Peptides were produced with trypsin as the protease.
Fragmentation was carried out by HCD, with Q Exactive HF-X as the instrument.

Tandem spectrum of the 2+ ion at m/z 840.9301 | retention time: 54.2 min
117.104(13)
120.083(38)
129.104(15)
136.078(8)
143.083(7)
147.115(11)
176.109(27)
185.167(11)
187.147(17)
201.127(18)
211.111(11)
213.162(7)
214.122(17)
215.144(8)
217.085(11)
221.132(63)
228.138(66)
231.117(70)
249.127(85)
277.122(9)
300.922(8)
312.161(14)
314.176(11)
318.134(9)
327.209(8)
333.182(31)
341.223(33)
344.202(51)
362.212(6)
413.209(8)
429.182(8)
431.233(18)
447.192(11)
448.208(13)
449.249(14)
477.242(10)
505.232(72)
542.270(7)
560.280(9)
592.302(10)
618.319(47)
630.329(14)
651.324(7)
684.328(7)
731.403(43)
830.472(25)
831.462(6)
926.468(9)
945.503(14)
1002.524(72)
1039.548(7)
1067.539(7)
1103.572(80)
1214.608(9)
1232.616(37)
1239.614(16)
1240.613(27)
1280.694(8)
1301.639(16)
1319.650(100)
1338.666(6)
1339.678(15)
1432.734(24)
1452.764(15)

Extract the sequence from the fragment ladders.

The precursor is at m/z 840.9301, its charge is 2+, and its neutral mass is 1679.846 Da.

y-ion series, C-terminus onward, starting at 19.018 (water plus a proton):
y1 147.115: +128.097 = K
y(n) 333.182: +186.067 = a gap that may be W, or A + D, or E + G (this step gives no order)
y(n) 448.208: +115.026 = D
y(n) 505.232: +57.024 = G
y(n) 618.319: +113.087 = L/I
y(n) 731.403: +113.084 = L/I
y(n) 830.472: +99.069 = V
y(n) 945.503: +115.031 = D
y(n) 1002.524: +57.021 = G
y(n) 1103.572: +101.048 = T
y(n) 1232.616: +129.044 = E
y(n) 1319.650: +87.034 = S
y(n) 1432.734: +113.084 = L/I
MH+ minus the last y ion: 248.12 = a gap that may be F + T (this step gives no order)

Reading the b ions from the N-terminus, with a proton (1.007) as the start:
b2 249.127: +248.120 = a gap that may be F + T (this step gives no order)
b3 362.212: +113.085 = L/I
b4 449.249: +87.037 = S

Putting the steps together: {248.120}LSETGDVLLGD{186.067}K. This is not a full sequence. I and L are not distinguished.

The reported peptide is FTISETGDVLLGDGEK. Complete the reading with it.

- FT: calculated 248.116, observed 248.120
- GE: calculated 186.064, observed 186.067
Whole peptide: calculated 1679.825 Da, measured 1679.846.

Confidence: almost certain
Peaks accounted for: imm F = 120.083, y1-H2O = 129.104, y1 = 147.115, int(VL-CO) = 185.167, int(TI-CO) = 187.147, int(IS) = 201.127, int(VL) = 213.162, int(TI) = 215.144, int(SE) = 217.085, a2 = 221.132, b2-H2O = 231.117, b2 = 249.127, int(SET) = 318.134, y3 = 333.182, b3-H2O = 344.202, b3 = 362.212, b4-H2O = 431.233, y4 = 448.208, b4 = 449.249, y5 = 505.232, b5-H2O = 560.280, y6 = 618.319, y13-H2O 2+ = 651.324, y7 = 731.403, y8 = 830.472, y9 = 945.503, y10 = 1002.524, y11 = 1103.572, y12-H2O = 1214.608, y12 = 1232.616, y13-H2O = 1301.639, y13 = 1319.650, y14 = 1432.734